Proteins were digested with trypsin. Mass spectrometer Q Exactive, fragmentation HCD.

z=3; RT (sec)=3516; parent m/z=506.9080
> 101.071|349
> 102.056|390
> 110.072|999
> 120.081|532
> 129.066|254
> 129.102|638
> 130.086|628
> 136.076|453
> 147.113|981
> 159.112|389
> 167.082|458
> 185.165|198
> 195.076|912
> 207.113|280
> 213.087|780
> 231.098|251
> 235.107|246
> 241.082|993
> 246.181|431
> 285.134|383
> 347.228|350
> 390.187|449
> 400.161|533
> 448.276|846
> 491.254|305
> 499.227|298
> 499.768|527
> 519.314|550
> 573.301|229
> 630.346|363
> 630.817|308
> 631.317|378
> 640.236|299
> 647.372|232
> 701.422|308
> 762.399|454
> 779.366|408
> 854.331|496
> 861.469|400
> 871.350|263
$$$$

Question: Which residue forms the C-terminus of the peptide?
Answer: Lysine [K].

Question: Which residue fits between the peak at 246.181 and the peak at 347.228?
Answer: The peaks are 101.047 apart, matching threonine (T) with residue mass 101.048.

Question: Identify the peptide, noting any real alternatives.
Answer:
#1 EEDFHVDQATTVK, probability 99%

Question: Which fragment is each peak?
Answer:
110.072  immonium H
241.082  b2-H2O+
147.113  y1+
448.276  y4+
129.102  y1-H2O+
130.086  y1-NH3+
519.314  y5+
400.161  internal DFH
120.081  immonium F
499.768  y9++
854.331  b7-H2O+
762.399  y7+
246.181  y2+
861.469  y8+
102.056  a1+
285.134  internal FH
631.317  y11++ iso1
630.346  y6-NH3+
347.228  y3+
101.071  immonium Q
630.817  y11++
491.254  y9-NH3++
640.236  b5-H2O+
499.227  internal DFHV
231.098  a2+
647.372  y6+
573.301  y10++